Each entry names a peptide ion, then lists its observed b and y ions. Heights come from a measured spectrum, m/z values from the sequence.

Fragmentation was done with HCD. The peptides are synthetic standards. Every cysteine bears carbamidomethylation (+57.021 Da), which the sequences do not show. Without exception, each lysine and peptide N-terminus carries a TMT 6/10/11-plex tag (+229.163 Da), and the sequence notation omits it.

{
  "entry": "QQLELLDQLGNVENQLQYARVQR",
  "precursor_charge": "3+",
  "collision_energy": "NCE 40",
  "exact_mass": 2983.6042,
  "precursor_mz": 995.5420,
  "peakList": [[1674.867,20,"y14"],[1481.816,20,"b11"],[1405.754,50,"b22^2"],[1404.734,30,"y11"],[1367.773,20,"b10"],[1314.199,20,"y22^2"],[1310.752,40,"b9"],[1275.692,50,"y10"],[1250.169,30,"y21^2"],[1197.668,180,"b8"],[1193.627,50,"y20^2"],[1161.649,30,"y9"],[1129.106,60,"y19^2"],[1072.564,50,"y18^2"],[1069.609,500,"b7"],[1033.590,30,"y8"],[1016.022,40,"y17^2"],[958.508,370,"y16^2"],[954.582,280,"b6"],[920.506,50,"y7"],[894.479,40,"y15^2"],[841.498,679,"b5"],[837.937,60,"y14^2"],[809.426,20,"y13^2"],[792.448,40,"y6"],[752.405,40,"y12^2"],[728.414,999,"b4"],[702.871,30,"y11^2"],[638.349,160,"y10^2"],[629.384,30,"y5"],[599.371,310,"b3"],[581.328,40,"y9^2"],[558.347,20,"y4"],[517.299,20,"y8^2"],[486.287,480,"b2"],[460.757,30,"y7^2"],[402.246,130,"y3"],[396.727,30,"y6^2"],[358.229,430,"b1"],[315.196,20,"y5^2"],[303.178,90,"y2"],[279.677,10,"y4^2"],[175.119,400,"y1"]]
}

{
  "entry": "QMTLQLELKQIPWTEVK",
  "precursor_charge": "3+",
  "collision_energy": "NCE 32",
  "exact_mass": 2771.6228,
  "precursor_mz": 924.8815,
  "peakList": [[1785.071,40,"b11"],[1671.987,60,"b10"],[1586.967,20,"y9"],[1543.928,30,"b9"],[1229.709,60,"y8"],[1208.208,80,"y16^2"],[1199.184,20,"b16^2"],[1186.670,90,"b8"],[1149.650,50,"b15^2"],[1142.688,30,"y15^2"],[1101.651,100,"y7"],[1092.164,30,"y14^2"],[1085.129,20,"b14^2"],[1073.586,160,"b7"],[1035.622,30,"y13^2"],[1034.605,20,"b13^2"],[988.567,999,"y6"],[971.593,40,"y12^2"],[944.544,110,"b6"],[941.565,10,"b12^2"],[915.050,40,"y11^2"],[893.039,529,"b11^2"],[891.514,80,"y5"],[850.529,70,"y10^2"],[836.497,749,"b10^2"],[831.460,200,"b5"],[793.987,50,"y9^2"],[772.468,340,"b9^2"],[705.434,170,"y4"],[703.401,100,"b4"],[604.387,100,"y3"],[590.317,110,"b3"],[494.787,20,"y6^2"],[489.269,110,"b2"],[475.344,150,"y2"],[376.276,250,"y1"],[358.229,190,"b1"]]
}

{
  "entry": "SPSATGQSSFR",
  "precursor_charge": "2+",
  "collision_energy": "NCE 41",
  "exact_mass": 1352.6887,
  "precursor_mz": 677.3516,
  "peakList": [[1037.501,879,"y10"],[1032.516,80,"b9"],[945.484,90,"b8"],[940.448,240,"y9"],[858.452,180,"b7"],[853.416,150,"y8"],[782.379,160,"y7"],[730.393,240,"b6"],[681.331,180,"y6"],[673.372,280,"b5"],[624.310,40,"y5"],[572.324,390,"b4"],[519.254,10,"y10^2"],[501.287,190,"b3"],[496.251,100,"y4"],[409.219,100,"y3"],[322.187,140,"y2"],[317.202,999,"b1"],[175.119,739,"y1"]]
}

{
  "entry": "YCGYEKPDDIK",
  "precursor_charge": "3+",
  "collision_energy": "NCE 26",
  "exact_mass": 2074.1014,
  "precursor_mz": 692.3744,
  "peakList": [[902.392,180,"b5"],[850.424,80,"b10^2"],[841.945,240,"y10^2"],[816.466,300,"y5"],[793.882,999,"b9^2"],[773.349,40,"b4"],[761.930,130,"y9^2"],[736.368,909,"b8^2"],[733.419,30,"y8^2"],[651.887,50,"y7^2"],[630.328,539,"b6^2"],[604.387,460,"y3"],[587.366,370,"y6^2"],[553.264,50,"b2"],[489.360,549,"y2"],[393.234,70,"b1"],[376.276,100,"y1"]]
}

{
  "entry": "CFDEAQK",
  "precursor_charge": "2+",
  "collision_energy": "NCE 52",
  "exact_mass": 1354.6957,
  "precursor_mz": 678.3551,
  "peakList": [[852.376,60,"b5"],[781.339,260,"b4"],[704.414,60,"y4"],[652.296,999,"b3"],[575.371,100,"y3"],[537.269,150,"b2"],[504.334,110,"y2"],[390.201,889,"b1"],[376.276,500,"y1"]]
}

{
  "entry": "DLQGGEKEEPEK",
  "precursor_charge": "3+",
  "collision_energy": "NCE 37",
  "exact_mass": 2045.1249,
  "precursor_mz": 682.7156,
  "peakList": [[1444.768,80,"b9"],[860.456,150,"y5"],[851.475,410,"y11^2"],[835.935,200,"b11^2"],[829.425,220,"b6"],[794.933,230,"y10^2"],[771.414,50,"b10^2"],[731.414,410,"y4"],[730.904,460,"y9^2"],[722.888,749,"b9^2"],[702.393,120,"y8^2"],[700.383,80,"b5"],[658.367,430,"b8^2"],[643.361,90,"b4"],[609.361,340,"y6^2"],[602.371,999,"y3"],[593.845,190,"b7^2"],[586.340,280,"b3"],[505.318,50,"y2"],[458.281,220,"b2"],[376.276,460,"y1"],[345.197,599,"b1"]]
}

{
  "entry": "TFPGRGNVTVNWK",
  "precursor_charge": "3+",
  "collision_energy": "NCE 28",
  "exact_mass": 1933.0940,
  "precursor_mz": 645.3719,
  "peakList": [[1146.647,136,"y8"],[876.514,250,"y5"],[802.449,340,"y12^2"],[779.920,136,"b12^2"],[775.466,295,"y4"],[728.915,522,"y11^2"],[686.880,431,"b11^2"],[676.398,999,"y3"],[632.361,68,"b4"],[629.859,477,"b10^2"],[580.325,363,"b9^2"],[562.355,522,"y2"],[529.801,159,"b8^2"],[480.267,182,"b7^2"],[478.286,477,"b2"],[394.734,386,"b5^2"],[388.237,91,"y4^2"],[376.276,568,"y1"],[338.703,159,"y3^2"],[331.218,386,"b1"]]
}

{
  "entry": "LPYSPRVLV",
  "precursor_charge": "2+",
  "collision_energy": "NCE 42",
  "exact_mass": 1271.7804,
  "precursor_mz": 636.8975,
  "peakList": [[930.541,999,"y8"],[833.488,100,"y7"],[787.455,20,"b5"],[690.402,400,"b4"],[670.425,120,"y6"],[603.370,200,"b3"],[583.393,200,"y5"],[578.358,30,"b8^2"],[521.816,30,"b7^2"],[486.340,10,"y4"],[472.282,290,"b6^2"],[465.774,10,"y8^2"],[440.307,50,"b2"],[343.254,999,"b1"],[231.170,200,"y2"]]
}

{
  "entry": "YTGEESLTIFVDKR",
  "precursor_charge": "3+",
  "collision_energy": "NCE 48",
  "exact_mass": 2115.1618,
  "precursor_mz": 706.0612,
  "peakList": [[1110.552,40,"b8"],[1107.672,60,"y7"],[1009.504,90,"b7"],[1006.625,40,"y6"],[896.420,430,"b6"],[893.541,100,"y5"],[809.388,539,"b5"],[746.472,30,"y4"],[680.345,659,"b4"],[647.404,50,"y3"],[554.340,20,"y7^2"],[551.303,350,"b3"],[532.377,869,"y2"],[503.816,20,"y6^2"],[494.281,290,"b2"],[447.274,20,"y5^2"],[393.234,609,"b1"],[324.206,40,"y3^2"],[266.692,999,"y2^2"],[175.119,769,"y1"]]
}

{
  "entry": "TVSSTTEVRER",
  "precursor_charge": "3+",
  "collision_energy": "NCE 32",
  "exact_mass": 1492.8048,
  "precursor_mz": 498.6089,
  "peakList": [[935.488,344,"b7"],[806.446,103,"b6"],[789.421,69,"y6"],[705.398,241,"b5"],[688.374,103,"y5"],[660.354,551,"b10^2"],[604.350,310,"b4"],[595.833,207,"b9^2"],[582.304,207,"y10^2"],[559.331,69,"y4"],[532.770,103,"y9^2"],[517.318,276,"b3"],[489.254,34,"y8^2"],[460.263,34,"y3"],[430.286,172,"b2"],[395.214,69,"y6^2"],[344.690,34,"y5^2"],[331.218,69,"b1"],[304.162,69,"y2"],[280.169,999,"y4^2"],[175.119,413,"y1"]]
}

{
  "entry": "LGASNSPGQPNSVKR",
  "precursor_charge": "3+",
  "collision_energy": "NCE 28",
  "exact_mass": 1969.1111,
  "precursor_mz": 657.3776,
  "peakList": [[1211.706,80,"y9"],[1041.553,260,"b9"],[929.573,380,"y6"],[898.507,280,"b14^2"],[814.439,999,"y14^2"],[785.929,140,"y13^2"],[759.420,699,"b6"],[750.410,360,"y12^2"],[706.894,120,"y11^2"],[672.388,320,"b5"],[649.873,210,"y10^2"],[606.357,599,"y9^2"],[558.345,110,"b4"],[529.319,60,"y7^2"],[471.313,240,"b3"],[465.290,579,"y6^2"],[400.276,140,"b2"],[359.742,80,"y4^2"],[343.254,500,"b1"],[175.119,430,"y1"]]
}

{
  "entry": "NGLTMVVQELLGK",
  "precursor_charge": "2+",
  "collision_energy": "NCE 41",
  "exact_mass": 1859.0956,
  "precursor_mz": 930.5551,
  "peakList": [[1427.813,30,"b11"],[1346.792,50,"y10"],[1314.729,100,"b10"],[1245.744,70,"y9"],[1201.645,260,"b9"],[1114.703,80,"y8"],[1072.602,220,"b8"],[1015.635,270,"y7"],[944.544,390,"b7"],[845.475,949,"b6"],[788.508,190,"y5"],[746.407,999,"b5"],[659.465,330,"y4"],[615.366,979,"b4"],[546.381,460,"y3"],[514.319,729,"b3"],[433.297,889,"y2"],[401.235,739,"b2"],[376.276,440,"y1"],[344.213,470,"b1"]]
}